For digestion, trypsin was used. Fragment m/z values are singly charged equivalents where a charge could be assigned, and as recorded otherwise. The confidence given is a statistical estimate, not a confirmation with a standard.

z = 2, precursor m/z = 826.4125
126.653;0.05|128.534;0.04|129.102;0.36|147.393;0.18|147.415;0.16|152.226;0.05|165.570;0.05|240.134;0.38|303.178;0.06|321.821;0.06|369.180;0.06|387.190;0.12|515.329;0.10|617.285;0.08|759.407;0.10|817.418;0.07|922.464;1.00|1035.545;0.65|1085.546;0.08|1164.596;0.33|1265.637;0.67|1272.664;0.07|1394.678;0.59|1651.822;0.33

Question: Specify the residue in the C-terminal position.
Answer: Arginine [R].

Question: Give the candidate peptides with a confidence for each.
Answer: EKETEIYEDIVQR - 99%

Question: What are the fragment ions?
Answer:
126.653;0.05 n/a|128.534;0.04 n/a|129.102;0.36 n/a|147.393;0.18 n/a|147.415;0.16 n/a|152.226;0.05 n/a|165.570;0.05 n/a|240.134;0.38 b2-H2O|303.178;0.06 y2|321.821;0.06 n/a|369.180;0.06 b3-H2O|387.190;0.12 b3|515.329;0.10 y4|617.285;0.08 b5|759.407;0.10 y6|817.418;0.07 parent-H2O^2+|922.464;1.00 y7|1035.545;0.65 y8|1085.546;0.08 n/a|1164.596;0.33 y9|1265.637;0.67 y10|1272.664;0.07 n/a|1394.678;0.59 y11|1651.822;0.33 parent

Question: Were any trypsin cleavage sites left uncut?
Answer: 1 (after K2).

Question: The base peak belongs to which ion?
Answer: You are looking at y7 at m/z 922.464, which corresponds to the last 7 residues (YEDIVQR), charge 1+.

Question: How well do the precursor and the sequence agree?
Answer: The deviation from the calculated m/z of 826.4123 is +0.2 ppm.

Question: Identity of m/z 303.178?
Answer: The annotation at m/z 303.178 is y2, which stands for the last 2 residues (QR), charge 1+.